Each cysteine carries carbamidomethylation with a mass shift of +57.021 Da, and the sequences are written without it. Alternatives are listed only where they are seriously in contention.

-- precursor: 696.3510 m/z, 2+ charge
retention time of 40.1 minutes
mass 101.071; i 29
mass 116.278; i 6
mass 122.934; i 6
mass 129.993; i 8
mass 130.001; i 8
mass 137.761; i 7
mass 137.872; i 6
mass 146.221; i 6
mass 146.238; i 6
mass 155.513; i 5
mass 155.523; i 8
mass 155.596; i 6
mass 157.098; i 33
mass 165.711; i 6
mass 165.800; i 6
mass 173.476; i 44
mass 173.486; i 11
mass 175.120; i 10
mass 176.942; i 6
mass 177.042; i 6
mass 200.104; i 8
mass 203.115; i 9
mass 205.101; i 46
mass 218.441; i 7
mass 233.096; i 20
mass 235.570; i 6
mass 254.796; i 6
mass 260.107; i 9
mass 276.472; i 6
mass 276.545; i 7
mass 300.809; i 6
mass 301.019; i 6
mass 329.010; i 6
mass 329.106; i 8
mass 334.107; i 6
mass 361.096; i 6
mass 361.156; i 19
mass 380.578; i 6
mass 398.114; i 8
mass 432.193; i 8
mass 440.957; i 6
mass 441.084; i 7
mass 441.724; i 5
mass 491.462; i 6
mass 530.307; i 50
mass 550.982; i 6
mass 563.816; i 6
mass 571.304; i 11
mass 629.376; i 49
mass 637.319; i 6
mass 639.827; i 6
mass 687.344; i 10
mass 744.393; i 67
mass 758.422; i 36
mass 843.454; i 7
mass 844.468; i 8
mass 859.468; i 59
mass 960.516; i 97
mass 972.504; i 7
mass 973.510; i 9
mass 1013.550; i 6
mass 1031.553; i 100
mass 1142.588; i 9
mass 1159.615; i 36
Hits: {"TMQATTEVGNAIR": 0.99}
PTMs: none | Theoretical neutral mass: 1390.6875 Da | Error: -0.0 ppm | Bond coverage: 8 of 12 | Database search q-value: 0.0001 | Order not fixed by the main ion series: T1-M2, G9-I12
Assigned peaks:
mass 101.071; i 29; annotation imm(Q)
mass 116.278; i 6; annotation ?
mass 122.934; i 6; annotation ?
mass 129.993; i 8; annotation ?
mass 130.001; i 8; annotation ?
mass 137.761; i 7; annotation ?
mass 137.872; i 6; annotation ?
mass 146.221; i 6; annotation ?
mass 146.238; i 6; annotation ?
mass 155.513; i 5; annotation ?
mass 155.523; i 8; annotation ?
mass 155.596; i 6; annotation ?
mass 157.098; i 33; annotation internal VG
mass 165.711; i 6; annotation ?
mass 165.800; i 6; annotation ?
mass 173.476; i 44; annotation ?
mass 173.486; i 11; annotation ?
mass 175.120; i 10; annotation y(1)
mass 176.942; i 6; annotation ?
mass 177.042; i 6; annotation ?
mass 200.104; i 8; annotation internal QA
mass 203.115; i 9; annotation ?
mass 205.101; i 46; annotation a(2)
mass 218.441; i 7; annotation ?
mass 233.096; i 20; annotation b(2)
mass 235.570; i 6; annotation ?
mass 254.796; i 6; annotation ?
mass 260.107; i 9; annotation internal MQ
mass 276.472; i 6; annotation ?
mass 276.545; i 7; annotation ?
mass 300.809; i 6; annotation ?
mass 301.019; i 6; annotation ?
mass 329.010; i 6; annotation ?
mass 329.106; i 8; annotation ?
mass 334.107; i 6; annotation ?
mass 361.096; i 6; annotation ?
mass 361.156; i 19; annotation b(3)
mass 380.578; i 6; annotation ?
mass 398.114; i 8; annotation ?
mass 432.193; i 8; annotation b(4)
mass 440.957; i 6; annotation ?
mass 441.084; i 7; annotation ?
mass 441.724; i 5; annotation ?
mass 491.462; i 6; annotation ?
mass 530.307; i 50; annotation y(5)
mass 550.982; i 6; annotation ?
mass 563.816; i 6; annotation ?
mass 571.304; i 11; annotation y(11)-H2O++
mass 629.376; i 49; annotation y(6)
mass 637.319; i 6; annotation y(12)-NH3++
mass 639.827; i 6; annotation ?
mass 687.344; i 10; annotation prec-H2O++
mass 744.393; i 67; annotation ?
mass 758.422; i 36; annotation y(7)
mass 843.454; i 7; annotation ?
mass 844.468; i 8; annotation ?
mass 859.468; i 59; annotation y(8)
mass 960.516; i 97; annotation y(9)
mass 972.504; i 7; annotation ?
mass 973.510; i 9; annotation ?
mass 1013.550; i 6; annotation y(10)-H2O
mass 1031.553; i 100; annotation y(10)
mass 1142.588; i 9; annotation y(11)-NH3
mass 1159.615; i 36; annotation y(11)

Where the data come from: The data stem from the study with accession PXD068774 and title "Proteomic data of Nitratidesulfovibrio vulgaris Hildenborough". The sample is from Nitratidesulfovibrio vulgaris str. Hildenborough. Recorded for this sample: strain: Hildenborough DSM 644; material: whole cell pellet; treatment: no sulfamethoxazole; dose: 0 µM; medium: hydrogen, acetate, sulfate; time: day 31, late stationary phase; extract: tryptic digest of crude extract. Enzymatic digestion was performed using trypsin. Mass spectrometer Orbitrap Fusion, fragmentation HCD.